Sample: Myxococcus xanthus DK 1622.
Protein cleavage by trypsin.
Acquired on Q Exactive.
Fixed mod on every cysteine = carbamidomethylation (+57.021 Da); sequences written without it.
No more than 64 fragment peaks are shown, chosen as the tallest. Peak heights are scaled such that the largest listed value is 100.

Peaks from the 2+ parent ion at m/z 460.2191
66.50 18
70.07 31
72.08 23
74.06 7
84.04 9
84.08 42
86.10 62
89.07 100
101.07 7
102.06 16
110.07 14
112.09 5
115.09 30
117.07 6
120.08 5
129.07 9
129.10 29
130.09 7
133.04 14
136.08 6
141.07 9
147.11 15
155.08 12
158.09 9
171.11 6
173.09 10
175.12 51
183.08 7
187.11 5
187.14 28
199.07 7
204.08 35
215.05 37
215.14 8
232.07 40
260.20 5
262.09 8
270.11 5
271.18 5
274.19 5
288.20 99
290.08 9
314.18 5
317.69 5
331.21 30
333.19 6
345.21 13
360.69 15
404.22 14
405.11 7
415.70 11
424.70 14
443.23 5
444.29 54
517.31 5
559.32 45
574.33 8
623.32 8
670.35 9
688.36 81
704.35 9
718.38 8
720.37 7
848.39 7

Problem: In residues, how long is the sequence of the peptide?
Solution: The peptide has 8 residues.

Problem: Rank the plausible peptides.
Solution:
* ACEDLGVR (very high)

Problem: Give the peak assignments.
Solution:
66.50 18 ?
70.07 31 ?
72.08 23 immonium V
74.06 7 ?
84.04 9 immonium E-H2O
84.08 42 ?
86.10 62 immonium L/I
89.07 100 ?
101.07 7 ?
102.06 16 immonium E
110.07 14 ?
112.09 5 immonium R-NH3
115.09 30 ?
117.07 6 ?
120.08 5 ?
129.07 9 ?
129.10 29 ?
130.09 7 ?
133.04 14 immonium C(cam)
136.08 6 ?
141.07 9 ?
147.11 15 ?
155.08 12 ?
158.09 9 y(1)-NH3
171.11 6 ?
173.09 10 ?
175.12 51 y(1)
183.08 7 ?
187.11 5 ?
187.14 28 ?
199.07 7 ?
204.08 35 a(2)
215.05 37 ?
215.14 8 ?
232.07 40 b(2)
260.20 5 ?
262.09 8 ?
270.11 5 ?
271.18 5 ?
274.19 5 y(2)
288.20 99 ?
290.08 9 ?
314.18 5 y(3)-NH3
317.69 5 ?
331.21 30 y(3)
333.19 6 ?
345.21 13 ?
360.69 15 ?
404.22 14 ?
405.11 7 int CED
415.70 11 y(7)-H2O^2
424.70 14 y(7)^2
443.23 5 ?
444.29 54 y(4)
517.31 5 ?
559.32 45 y(5)
574.33 8 ?
623.32 8 ?
670.35 9 y(6)-H2O
688.36 81 y(6)
704.35 9 ?
718.38 8 ?
720.37 7 ?
848.39 7 y(7)

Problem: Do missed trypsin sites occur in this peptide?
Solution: No missed cleavages.

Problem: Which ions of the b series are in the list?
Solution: b2.